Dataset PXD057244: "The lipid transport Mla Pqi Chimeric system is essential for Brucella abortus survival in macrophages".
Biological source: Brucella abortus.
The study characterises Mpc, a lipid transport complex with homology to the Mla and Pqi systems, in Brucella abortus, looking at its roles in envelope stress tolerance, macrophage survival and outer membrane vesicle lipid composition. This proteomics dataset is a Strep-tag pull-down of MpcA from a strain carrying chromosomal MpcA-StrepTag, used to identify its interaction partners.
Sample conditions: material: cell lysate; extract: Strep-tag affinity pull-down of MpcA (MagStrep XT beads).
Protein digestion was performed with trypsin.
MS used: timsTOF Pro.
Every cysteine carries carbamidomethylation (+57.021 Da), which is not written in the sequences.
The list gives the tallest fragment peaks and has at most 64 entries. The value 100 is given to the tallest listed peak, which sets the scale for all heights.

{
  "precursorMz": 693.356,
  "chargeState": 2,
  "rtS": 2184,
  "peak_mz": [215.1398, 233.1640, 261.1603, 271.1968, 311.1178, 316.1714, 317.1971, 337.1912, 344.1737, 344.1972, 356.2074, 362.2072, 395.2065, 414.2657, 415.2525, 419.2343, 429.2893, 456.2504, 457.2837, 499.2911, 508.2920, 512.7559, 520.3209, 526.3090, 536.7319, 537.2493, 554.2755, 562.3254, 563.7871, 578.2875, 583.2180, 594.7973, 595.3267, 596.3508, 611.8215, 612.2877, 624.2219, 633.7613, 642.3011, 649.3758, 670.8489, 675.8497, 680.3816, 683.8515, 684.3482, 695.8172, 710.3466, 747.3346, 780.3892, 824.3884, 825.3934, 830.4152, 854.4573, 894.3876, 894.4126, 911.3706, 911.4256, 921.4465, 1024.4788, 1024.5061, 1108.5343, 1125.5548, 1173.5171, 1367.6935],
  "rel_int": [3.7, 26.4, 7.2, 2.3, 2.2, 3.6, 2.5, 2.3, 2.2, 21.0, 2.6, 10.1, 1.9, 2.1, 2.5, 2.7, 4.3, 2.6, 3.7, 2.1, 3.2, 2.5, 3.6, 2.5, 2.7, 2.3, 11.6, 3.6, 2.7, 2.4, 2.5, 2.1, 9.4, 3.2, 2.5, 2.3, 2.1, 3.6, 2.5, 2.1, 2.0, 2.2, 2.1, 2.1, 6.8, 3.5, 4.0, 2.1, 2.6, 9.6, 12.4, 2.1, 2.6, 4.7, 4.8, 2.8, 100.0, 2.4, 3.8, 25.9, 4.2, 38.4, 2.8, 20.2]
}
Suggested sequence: FLTISNDSGYIR
P(correct): 99%
Modified residues: none
Share of listed intensity explained: 68%
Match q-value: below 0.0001
Neutral mass: 1384.697 Da
Stretches of unproven order: F1-L2, G9-R12
Marked peaks: y4 at 508.2920 | y5 +S at 595.3267 | y6 +D at 710.3466 | y7 +N at 824.3884 | y8 +S at 911.4256 | y9 +I at 1024.5061 | y9++ at 512.7559 | y10 +T at 1125.5548 | b2 +FL at 261.1603 | b3 +T at 362.2072 | b5 +IS at 562.3254 | y5-NH3 at 578.2875 | y8-NH3 at 894.3876 | y10-NH3 at 1108.5343 | y10-H2O++ at 554.2755 | b3-H2O at 344.1972 | b4-H2O at 457.2837 | a2 at 233.1640 | parent-H2O++ at 684.3482 | LT internal at 215.1398 | LTIS internal at 415.2525